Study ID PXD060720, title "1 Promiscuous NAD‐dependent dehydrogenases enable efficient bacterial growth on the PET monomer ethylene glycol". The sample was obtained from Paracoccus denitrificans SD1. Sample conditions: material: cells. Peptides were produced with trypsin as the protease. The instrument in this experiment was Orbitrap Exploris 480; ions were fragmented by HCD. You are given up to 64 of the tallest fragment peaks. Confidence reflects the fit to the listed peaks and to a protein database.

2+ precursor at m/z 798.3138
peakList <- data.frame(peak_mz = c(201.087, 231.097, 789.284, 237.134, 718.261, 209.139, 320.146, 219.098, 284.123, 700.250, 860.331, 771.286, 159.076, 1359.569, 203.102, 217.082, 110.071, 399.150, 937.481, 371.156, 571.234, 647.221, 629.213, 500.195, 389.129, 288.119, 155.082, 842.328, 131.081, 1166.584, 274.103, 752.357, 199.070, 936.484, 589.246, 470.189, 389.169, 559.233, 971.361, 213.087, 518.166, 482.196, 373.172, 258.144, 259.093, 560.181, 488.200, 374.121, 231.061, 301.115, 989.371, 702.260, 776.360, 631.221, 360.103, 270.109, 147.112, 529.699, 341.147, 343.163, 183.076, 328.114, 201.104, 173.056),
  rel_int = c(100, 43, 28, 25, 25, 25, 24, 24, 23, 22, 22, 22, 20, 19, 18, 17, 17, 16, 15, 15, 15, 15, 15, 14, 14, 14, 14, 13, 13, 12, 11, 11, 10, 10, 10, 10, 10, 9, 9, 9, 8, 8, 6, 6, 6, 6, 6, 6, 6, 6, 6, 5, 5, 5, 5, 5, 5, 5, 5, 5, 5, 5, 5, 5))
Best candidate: SADN(+0.98)EEAAAESEATEA (prob. 0.99)
Modified residues: deamidation on N4 | Calculated monoisotopic mass: 1594.6118 Da | Explained intensity: 63% | Bonds covered: 11 of 15 | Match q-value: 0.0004 | Protein's organism: Paracoccus denitrificans | Measured neutral mass: 1594.613 Da | Residues whose order the peaks leave open: S1-A2, S11-A13, E15-A16
Explained peaks:
219.098  y2
320.146  y3
159.076  b2
274.103  b3
389.129  b4
518.166  b5
647.221  b6
718.261  b7
789.284  b8
860.331  b9
989.371  b10
201.087  y2-H2O
373.172  y4-H2O
589.246  y6-H2O
629.213  b6-H2O
700.250  b7-H2O
771.286  b8-H2O
842.328  b9-H2O
971.361  b10-H2O
131.081  a2
199.070  internal ES-H2O
203.102  internal TE-CO
213.087  internal TE-H2O
217.082  internal ES
231.061  internal DN(+0.98)
231.097  internal TE
259.093  internal EE
270.109  internal AES-H2O
288.119  internal AES
343.163  internal EAAA
360.103  internal DN(+0.98)E
374.121  internal N(+0.98)EE
389.169  internal SEAT